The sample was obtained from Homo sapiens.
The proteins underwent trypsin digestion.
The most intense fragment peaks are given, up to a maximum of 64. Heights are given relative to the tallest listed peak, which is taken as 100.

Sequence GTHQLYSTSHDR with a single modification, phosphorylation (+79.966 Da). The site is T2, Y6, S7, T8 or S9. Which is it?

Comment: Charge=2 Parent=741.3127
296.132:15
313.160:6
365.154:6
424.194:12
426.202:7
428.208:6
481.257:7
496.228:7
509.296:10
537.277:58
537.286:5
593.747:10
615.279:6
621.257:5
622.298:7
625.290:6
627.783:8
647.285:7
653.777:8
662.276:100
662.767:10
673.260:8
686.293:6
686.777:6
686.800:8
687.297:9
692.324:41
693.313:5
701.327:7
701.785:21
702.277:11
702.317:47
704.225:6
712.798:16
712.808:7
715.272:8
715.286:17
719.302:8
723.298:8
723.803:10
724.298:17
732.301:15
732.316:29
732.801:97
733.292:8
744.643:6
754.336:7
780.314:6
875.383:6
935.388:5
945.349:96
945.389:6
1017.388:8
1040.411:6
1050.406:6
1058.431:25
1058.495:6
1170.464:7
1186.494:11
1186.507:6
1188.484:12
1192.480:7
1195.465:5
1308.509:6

For y6 at 702.317 and b6 at 780.314, Y6 gives a match and placement on S7 gives none. When tested against y5 at 615.279, y6 at 702.317 and b6 at 780.314, the placement at Y6 holds and the placement at T8 does not. Agreement with y5 at 615.279, y6 at 702.317 and b6 at 780.314 is found for Y6 but not for S9. Localized to Y6: GTHQLY(ph)STSHDR.

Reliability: almost certain, 99%
What each peak is: 662.28 y10(2+); 732.80 parent-NH3(2+); 945.35 y7; 537.28 b5; 702.32 y6; 692.32 parent-H3PO4(2+); 1058.43 y8; 712.80 y11(2+); 732.30 parent-H2O(2+); 296.13 b3; 424.19 b4; 1186.49 y9; 593.75 y9(2+); 1192.48 b10; 496.23 y4-H2O; 1040.41 y8-H2O; 780.31 b6; 615.28 y5